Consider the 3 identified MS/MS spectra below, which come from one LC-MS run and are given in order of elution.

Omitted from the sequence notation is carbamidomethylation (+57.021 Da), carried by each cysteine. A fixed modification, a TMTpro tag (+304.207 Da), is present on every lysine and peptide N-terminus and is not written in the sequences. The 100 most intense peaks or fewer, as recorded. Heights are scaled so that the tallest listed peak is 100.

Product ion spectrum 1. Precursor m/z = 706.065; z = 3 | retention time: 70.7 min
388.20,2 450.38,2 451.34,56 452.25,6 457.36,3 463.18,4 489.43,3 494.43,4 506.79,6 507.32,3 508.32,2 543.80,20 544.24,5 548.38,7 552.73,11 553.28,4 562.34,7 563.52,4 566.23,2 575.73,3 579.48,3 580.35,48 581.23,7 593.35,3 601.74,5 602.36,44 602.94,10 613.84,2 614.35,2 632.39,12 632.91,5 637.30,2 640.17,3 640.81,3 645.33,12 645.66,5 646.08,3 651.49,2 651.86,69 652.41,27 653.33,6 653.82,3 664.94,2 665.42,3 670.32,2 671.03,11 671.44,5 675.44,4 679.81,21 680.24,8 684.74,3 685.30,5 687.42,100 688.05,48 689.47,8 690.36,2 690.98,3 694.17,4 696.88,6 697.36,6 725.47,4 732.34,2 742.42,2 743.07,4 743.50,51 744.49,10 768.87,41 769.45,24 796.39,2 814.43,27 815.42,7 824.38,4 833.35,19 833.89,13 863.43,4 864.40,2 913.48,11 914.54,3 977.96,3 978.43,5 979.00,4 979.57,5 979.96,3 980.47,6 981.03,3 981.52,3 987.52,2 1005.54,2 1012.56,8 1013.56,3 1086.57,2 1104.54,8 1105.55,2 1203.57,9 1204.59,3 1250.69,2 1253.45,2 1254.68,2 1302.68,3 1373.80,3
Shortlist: {"AIAEN[+0.9840]GGSVVVAYEK": "high, 95%"}
Monoisotopic mass: 2115.1709 Da
Organism: Streptomyces formicae
Peak labels:
m/z 451.34: y1
m/z 452.25: y1 13C
m/z 489.43: b2
m/z 543.80: b9-18^2
m/z 552.73: b9^2
m/z 562.34: y2-18
m/z 580.35: y2
m/z 581.23: y2 13C
m/z 602.36: b10^2
m/z 651.86: b11^2
m/z 687.42: b12^2
m/z 689.47: b4
m/z 690.36: b4 13C
m/z 743.50: y3
m/z 744.49: y3 13C
m/z 768.87: b13^2
m/z 796.39: y4-18
m/z 814.43: y4
m/z 815.42: y4 13C
m/z 833.89: b14^2
m/z 913.48: y5
m/z 914.54: y5 13C
m/z 987.52: b8-18
m/z 1005.54: b8
m/z 1012.56: y6
m/z 1013.56: y6 13C
m/z 1104.54: b9
m/z 1105.55: b9 13C
m/z 1203.57: b10
m/z 1204.59: b10 13C
m/z 1302.68: b11
m/z 1373.80: b12

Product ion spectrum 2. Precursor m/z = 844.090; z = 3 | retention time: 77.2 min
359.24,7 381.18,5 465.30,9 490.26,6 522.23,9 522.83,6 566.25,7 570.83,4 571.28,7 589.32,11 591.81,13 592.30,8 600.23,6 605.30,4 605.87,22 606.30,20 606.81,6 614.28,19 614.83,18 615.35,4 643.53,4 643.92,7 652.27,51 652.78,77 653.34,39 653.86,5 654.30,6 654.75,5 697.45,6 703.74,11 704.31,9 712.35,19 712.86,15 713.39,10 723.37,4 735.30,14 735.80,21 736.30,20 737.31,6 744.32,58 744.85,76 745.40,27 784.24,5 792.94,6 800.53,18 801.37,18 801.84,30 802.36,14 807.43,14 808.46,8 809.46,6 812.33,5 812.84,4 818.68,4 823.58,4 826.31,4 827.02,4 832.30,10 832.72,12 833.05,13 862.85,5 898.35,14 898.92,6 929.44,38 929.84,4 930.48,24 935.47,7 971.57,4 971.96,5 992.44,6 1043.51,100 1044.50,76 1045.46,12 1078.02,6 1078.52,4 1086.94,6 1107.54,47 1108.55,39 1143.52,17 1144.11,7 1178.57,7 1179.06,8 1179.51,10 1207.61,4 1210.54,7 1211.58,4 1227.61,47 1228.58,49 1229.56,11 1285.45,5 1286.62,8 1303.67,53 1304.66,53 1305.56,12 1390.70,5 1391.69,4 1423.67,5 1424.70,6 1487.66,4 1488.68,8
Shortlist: {"GQYFENPSPVN[+0.9840]GQAFTEIAR": "very high, 98%"}
Monoisotopic mass: 2529.2461 Da
Organism: Streptomyces formicae
Peak labels:
m/z 359.24: y3
m/z 465.30: b5^2
m/z 490.26: b2
m/z 522.23: b6^2
m/z 571.28: y5-18
m/z 589.32: y5
m/z 614.28: b8^2
m/z 652.78: y12^2
m/z 712.35: b10^2
m/z 736.30: y6
m/z 737.31: y6 13C
m/z 744.85: y14^2
m/z 800.53: b4
m/z 801.84: y15^2
m/z 807.43: y7
m/z 808.46: y7 13C
m/z 898.35: b14^2
m/z 929.44: b5
m/z 935.47: y8
m/z 971.57: b15^2
m/z 992.44: y9
m/z 1043.51: b6
m/z 1044.50: b6 13C
m/z 1107.54: y10
m/z 1108.55: y10 13C
m/z 1143.52: b18^2
m/z 1179.06: b19^2
m/z 1210.54: b8-17
m/z 1211.58: b8-17 13C
m/z 1227.61: b8
m/z 1286.62: y12-17
m/z 1303.67: y12
m/z 1304.66: y12 13C
m/z 1390.70: y13
m/z 1391.69: y13 13C
m/z 1423.67: b10
m/z 1487.66: y14

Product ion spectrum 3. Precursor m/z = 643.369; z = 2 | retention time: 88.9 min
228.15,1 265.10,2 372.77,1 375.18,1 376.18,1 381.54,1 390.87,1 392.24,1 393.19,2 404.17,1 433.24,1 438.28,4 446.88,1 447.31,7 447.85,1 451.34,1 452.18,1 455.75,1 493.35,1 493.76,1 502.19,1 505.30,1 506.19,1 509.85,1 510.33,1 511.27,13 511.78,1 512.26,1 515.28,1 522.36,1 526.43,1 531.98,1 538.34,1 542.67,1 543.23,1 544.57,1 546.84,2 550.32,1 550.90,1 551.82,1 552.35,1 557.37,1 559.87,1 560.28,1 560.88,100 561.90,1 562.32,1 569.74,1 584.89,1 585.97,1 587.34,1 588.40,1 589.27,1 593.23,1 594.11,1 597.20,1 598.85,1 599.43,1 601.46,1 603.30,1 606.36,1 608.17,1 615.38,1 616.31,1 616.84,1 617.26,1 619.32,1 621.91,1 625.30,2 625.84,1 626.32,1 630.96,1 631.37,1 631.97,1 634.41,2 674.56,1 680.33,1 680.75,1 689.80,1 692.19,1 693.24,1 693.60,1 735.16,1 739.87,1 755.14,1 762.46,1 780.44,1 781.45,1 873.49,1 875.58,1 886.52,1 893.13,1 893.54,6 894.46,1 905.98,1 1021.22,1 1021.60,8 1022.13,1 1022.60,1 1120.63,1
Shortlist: {"SLTSSIQVF": "high, 90%"}
Monoisotopic mass: 1284.7250 Da
Organism: Streptomyces formicae
Peak labels:
m/z 265.10: y2
m/z 393.19: y3
m/z 511.27: b7^2
m/z 634.41: precursor-18^2
m/z 893.54: b6
m/z 894.46: b6 13C
m/z 1021.60: b7

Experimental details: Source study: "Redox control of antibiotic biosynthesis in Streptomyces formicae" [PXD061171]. Source organism: Streptomyces formicae. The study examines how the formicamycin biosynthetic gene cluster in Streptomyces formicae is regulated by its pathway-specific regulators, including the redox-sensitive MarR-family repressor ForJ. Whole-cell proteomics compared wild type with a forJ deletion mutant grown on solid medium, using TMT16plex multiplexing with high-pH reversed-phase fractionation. Protease for the digest: trypsin. Spectra were acquired by CID fragmentation; the instrument was Orbitrap Eclipse. Low-resolution MS/MS; allow 0.5 m/z on fragment masses.